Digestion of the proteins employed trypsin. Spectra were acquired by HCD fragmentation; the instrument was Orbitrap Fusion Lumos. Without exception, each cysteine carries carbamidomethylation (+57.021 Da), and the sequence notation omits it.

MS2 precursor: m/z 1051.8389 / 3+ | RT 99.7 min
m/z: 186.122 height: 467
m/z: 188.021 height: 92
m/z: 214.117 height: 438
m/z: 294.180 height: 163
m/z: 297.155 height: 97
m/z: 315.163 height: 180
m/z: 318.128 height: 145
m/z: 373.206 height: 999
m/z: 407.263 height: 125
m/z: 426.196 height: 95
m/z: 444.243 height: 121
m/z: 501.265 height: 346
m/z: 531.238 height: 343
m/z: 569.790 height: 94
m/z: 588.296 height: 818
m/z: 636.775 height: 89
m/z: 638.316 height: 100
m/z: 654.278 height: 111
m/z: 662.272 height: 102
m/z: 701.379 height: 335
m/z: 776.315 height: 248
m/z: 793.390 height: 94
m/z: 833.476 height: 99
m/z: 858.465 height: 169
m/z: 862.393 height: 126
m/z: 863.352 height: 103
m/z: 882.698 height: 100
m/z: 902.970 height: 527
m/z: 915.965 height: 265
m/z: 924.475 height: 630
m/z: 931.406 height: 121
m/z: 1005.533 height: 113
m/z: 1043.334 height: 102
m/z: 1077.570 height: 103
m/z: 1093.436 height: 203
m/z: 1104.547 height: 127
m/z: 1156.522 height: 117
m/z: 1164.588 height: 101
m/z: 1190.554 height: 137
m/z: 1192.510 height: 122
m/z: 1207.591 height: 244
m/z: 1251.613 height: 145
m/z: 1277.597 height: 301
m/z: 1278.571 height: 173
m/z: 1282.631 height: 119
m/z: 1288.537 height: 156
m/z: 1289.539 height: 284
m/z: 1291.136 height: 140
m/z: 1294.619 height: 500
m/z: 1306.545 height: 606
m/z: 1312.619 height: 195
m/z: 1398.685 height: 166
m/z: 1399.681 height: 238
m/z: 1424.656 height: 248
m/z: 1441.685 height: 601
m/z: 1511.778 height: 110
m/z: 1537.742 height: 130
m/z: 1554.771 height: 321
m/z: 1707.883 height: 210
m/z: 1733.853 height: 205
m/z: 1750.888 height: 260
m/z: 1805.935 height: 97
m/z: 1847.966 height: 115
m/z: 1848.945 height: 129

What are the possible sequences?
NVTESPSFSAGDNPPVLFSSDFR(cit)ISGAPEK (90%)

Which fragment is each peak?
- y(3), 373.206
- y(4), 444.243
- y(5), 501.265
- y(6), 588.296
- y(7), 701.379
- y(8), 858.465
- y(9), 1005.533
- y(11), 1207.591
- y(12), 1294.619
- y(13), 1441.685
- y(14), 1554.771
- y(16), 1750.888
- y(17)++, 924.475
- b(2), 214.117
- b(3), 315.163
- b(5), 531.238
- b(8), 862.393
- b(12), 1192.510
- b(13), 1306.545
- y(11)-NH3, 1190.554
- y(12)-NH3, 1277.597
- y(13)-NH3, 1424.656
- y(14)-NH3, 1537.742
- y(16)-NH3, 1733.853
- y(17)-NH3++, 915.965
- b(3)-H2O, 297.155
- b(4)-H2O, 426.196
- b(9)-H2O, 931.406
- b(13)-H2O, 1288.537
- a(2), 186.122
- PPV internal, 294.180
- TES internal, 318.128
- PPVL internal, 407.263

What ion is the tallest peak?
The peak at m/z 373.206 is y(3): the last 3 residues (PEK), charge 1+.

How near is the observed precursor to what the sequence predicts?
The m/z calculates to 1051.8386, so the error is +0.3 ppm.

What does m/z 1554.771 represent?
That's y(14) at m/z 1554.771, in other words the last 14 residues (LFSSDFRISGAPEK), charge 1+.

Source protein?
Myelin-associated glycoprotein (MAG, P20916), residues 541 to 570.